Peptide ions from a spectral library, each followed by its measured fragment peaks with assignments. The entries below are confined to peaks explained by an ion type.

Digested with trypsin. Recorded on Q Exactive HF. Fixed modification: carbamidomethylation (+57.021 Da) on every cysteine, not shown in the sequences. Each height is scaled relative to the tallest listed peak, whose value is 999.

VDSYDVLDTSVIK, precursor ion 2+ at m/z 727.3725
129.102 403 y1-H2O
136.076 999 immonium Y
147.113 369 y1
187.108 275 a2
215.103 538 b2
260.197 144 y2
284.124 152 b3-H2O
302.135 214 b3
366.130 162 DSY internal
547.345 177 y5
662.374 185 y6
775.456 454 y7
874.524 211 y8
989.551 490 y9
1239.644 304 y11
Confidence: confident, 99%